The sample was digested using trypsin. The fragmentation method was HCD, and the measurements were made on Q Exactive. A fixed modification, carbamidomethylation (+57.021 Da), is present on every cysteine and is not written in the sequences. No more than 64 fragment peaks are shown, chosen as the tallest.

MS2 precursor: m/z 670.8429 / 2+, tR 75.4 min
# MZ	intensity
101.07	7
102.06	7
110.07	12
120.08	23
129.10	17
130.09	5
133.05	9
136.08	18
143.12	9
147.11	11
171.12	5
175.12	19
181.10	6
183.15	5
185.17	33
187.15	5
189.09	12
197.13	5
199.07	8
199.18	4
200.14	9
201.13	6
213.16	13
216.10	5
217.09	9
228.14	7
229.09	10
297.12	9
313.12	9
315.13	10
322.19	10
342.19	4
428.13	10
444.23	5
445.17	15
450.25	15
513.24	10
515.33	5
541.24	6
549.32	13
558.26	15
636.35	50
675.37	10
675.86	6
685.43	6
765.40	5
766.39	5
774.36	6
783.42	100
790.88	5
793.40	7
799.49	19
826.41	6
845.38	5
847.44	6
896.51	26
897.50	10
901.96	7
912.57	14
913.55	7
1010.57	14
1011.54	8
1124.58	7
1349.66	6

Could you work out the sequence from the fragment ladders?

Since the precursor at m/z 670.8429 has charge 2+, its neutral mass is 1339.671 Da.

Start at 19.018 (water plus a proton) and follow the y series from the C-terminus:
y1 175.12: +156.10 = R
y2 322.19: +147.07 = F
y3 450.25: +128.06 = Q
y4 549.32: +99.07 = V
y5 636.35: +87.03 = S
y6 783.42: +147.07 = F
y7 896.51: +113.09 = L/I
y8 1010.57: +114.06 = N
Difference between MH+ and the last y ion: 330.11 = a gap, not read here

The b series goes from the N-terminus, and its starting value is a proton (1.007):
b2 217.09: +216.08 = a mass that would fit D + T, or E + S
b4 445.17: +228.08 = a mass that would fit M + P, or N + N
b5 558.26: +113.09 = L/I

Across the two ladders, b 217.09 to the complement of y 1010.57: 114.03 = N

So far the sequence reads <gap 216.08>NNLFSVQFR, with masses in place of the unread parts. L = Leu or Ile.

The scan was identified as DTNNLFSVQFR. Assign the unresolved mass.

216.08: DT, 216.075 by calculation
Total: 1339.652 Da calculated, 1339.671 Da from the precursor.

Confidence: secure, 99%
Labelled peaks: imm. Q (101.07) | imm. F (120.08) | y1 (175.12) | a2 (189.09) | b2-H2O (199.07) | int NL-CO (200.14) | int TN (216.10) | b2 (217.09) | int NL (228.14) | b3-H2O (313.12) | y2 (322.19) | b4 (445.17) | y3 (450.25) | b5-NH3 (541.24) | y4 (549.32) | b5 (558.26) | y5 (636.35) | y6-H2O (765.40) | y6-NH3 (766.39) | b7-H2O (774.36) | y6 (783.42) | y7 (896.51) | y8 (1010.57) | y9 (1124.58)